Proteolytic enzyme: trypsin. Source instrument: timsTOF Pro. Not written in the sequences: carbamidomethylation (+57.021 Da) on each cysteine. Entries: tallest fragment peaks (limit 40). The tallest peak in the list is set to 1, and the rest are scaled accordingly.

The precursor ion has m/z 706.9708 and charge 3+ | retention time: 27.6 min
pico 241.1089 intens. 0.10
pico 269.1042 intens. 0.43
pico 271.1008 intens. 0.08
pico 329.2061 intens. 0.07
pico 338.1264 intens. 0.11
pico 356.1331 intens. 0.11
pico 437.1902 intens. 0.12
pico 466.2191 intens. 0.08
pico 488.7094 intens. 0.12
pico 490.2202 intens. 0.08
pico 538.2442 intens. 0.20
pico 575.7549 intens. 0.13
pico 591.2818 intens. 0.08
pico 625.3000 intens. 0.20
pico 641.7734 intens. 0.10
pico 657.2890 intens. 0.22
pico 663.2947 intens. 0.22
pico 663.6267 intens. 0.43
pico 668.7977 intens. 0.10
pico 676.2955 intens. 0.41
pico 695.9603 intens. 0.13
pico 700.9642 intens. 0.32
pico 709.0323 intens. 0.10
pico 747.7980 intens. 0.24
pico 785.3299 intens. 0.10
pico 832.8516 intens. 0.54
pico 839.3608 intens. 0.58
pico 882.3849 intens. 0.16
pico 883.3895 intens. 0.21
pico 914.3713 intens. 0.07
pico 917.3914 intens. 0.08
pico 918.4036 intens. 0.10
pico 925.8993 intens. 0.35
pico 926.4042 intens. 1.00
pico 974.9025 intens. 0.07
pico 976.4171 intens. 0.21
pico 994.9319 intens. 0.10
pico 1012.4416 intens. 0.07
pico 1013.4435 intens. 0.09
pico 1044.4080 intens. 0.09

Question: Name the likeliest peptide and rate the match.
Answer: MHSVGICGSDVHYWEEGR
Confidence in the match: 99%

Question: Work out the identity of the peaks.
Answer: {"241.1089": "a2", "269.1042": "b2", "338.1264": "b3-H2O", "356.1331": "b3", "437.1902": "b4-H2O", "488.7094": "y7++", "490.2202": "y4", "538.2442": "y8++", "625.3000": "b6", "676.2955": "y5", "700.9642": "prec-H2O+++", "747.7980": "y12++", "785.3299": "b7", "832.8516": "y14++", "839.3608": "y6", "882.3849": "y15++", "917.3914": "y16-NH3++", "925.8993": "y16++", "976.4171": "y7", "1044.4080": "b10"}